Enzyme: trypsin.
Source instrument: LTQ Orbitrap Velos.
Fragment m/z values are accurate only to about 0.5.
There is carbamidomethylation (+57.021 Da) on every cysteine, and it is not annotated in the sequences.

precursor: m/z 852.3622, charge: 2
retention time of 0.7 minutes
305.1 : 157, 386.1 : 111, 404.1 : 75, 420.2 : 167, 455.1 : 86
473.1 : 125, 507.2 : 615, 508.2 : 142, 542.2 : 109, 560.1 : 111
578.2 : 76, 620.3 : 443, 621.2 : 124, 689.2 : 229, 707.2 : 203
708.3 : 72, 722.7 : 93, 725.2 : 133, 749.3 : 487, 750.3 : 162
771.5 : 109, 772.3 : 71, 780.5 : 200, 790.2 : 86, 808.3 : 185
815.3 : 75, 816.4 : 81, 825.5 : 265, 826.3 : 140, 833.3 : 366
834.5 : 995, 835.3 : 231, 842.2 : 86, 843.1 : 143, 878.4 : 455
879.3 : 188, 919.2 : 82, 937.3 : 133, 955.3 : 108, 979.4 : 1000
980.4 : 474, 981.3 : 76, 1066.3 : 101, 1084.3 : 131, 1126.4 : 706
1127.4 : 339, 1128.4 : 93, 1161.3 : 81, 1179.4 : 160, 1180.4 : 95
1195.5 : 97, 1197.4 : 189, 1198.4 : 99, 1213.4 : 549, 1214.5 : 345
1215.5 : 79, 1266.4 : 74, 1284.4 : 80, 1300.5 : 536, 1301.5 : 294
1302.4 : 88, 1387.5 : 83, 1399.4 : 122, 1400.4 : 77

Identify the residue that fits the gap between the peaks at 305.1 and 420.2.
A gap of 115.1 fits aspartate (D), residue mass 115.0.

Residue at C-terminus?
Lysine, symbol K.

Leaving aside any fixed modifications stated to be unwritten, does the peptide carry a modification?
No modifications to list.

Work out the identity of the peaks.
y3 (305.1), y4 (420.2), y5 (507.2), y6 (620.3), y7 (749.3), y8 (878.4), y9 (979.4), y10 (1126.4), y11 (1213.4), y12 (1300.5), y13 (1387.5), y15^2+ (780.5), b5 (404.1), b7 (578.2), b8 (725.2), b9 (826.3), b10 (955.3), b11 (1084.3), b12 (1197.4), b13 (1284.4), b14 (1399.4), y11-H2O (1195.5), b5-H2O (386.1), b6-H2O (473.1), b7-H2O (560.1), b8-H2O (707.2), b9-H2O (808.3), b10-H2O (937.3), b11-H2O (1066.3), b12-H2O (1179.4), b13-H2O (1266.4), y5 13C (508.2), y6 13C (621.2), b8-H2O 13C (708.3), y7 13C (750.3), y8 13C (879.3), y9 13C (980.4), y10 13C (1127.4), b12-H2O 13C (1180.4), b12 13C (1198.4), y11 13C (1214.5), y12 13C (1301.5), b14 13C (1400.4)

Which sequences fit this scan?
GSDGSSSFTEELSDGTK
Confidence in the match: 99%

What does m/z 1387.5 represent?
The identity of the m/z 1387.5 peak is y13: the last 13 residues (SSSFTEELSDGTK), charge 1+.

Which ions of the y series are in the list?
y3, y4, y5, y6, y7, y8, y9, y10, y11, y12, y13 and y15.